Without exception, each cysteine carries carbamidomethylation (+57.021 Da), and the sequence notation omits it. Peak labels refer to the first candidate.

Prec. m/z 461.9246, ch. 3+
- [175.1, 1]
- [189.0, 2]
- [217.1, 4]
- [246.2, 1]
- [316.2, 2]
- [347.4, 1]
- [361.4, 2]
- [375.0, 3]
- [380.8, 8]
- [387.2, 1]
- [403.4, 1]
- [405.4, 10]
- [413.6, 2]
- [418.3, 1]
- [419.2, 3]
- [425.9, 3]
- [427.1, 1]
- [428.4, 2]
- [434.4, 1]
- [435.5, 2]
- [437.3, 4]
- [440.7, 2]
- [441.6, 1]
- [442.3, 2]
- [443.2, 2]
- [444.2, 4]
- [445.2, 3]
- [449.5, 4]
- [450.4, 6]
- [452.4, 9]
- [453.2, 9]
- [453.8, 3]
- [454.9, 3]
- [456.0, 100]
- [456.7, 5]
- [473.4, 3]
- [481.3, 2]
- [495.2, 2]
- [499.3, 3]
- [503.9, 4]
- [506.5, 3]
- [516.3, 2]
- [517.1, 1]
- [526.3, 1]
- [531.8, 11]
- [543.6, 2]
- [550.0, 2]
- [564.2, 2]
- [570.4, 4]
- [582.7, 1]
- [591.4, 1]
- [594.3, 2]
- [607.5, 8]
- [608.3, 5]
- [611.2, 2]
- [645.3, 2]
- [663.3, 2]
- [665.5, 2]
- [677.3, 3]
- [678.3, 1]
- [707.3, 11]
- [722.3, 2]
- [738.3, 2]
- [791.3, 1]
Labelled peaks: a2 217.1 | precursor-H2O+++ 456.0 | y8++ 506.5 | y4 516.3 | y9++ 570.4
What it could be:
#1 EDKRPIEEIVR | high, 98%
PTMs: none | Bond coverage: 3 of 10 | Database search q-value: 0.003 | Order taken from the database: E1-D2, R4-E7, E8-R11

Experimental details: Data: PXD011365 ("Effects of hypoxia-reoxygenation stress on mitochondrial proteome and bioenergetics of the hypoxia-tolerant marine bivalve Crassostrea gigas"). Sample from Magallana gigas. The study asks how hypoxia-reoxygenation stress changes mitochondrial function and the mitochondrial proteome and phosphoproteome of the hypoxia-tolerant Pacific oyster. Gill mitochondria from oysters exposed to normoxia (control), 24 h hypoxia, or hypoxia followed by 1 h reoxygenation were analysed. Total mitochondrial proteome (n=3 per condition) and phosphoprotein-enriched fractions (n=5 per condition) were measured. Recorded for this sample: material: gill mitochondria; extract: phosphoprotein-enriched mitochondrial proteins. Proteins were cut into peptides with trypsin. Fragment tolerance: 0.5 m/z.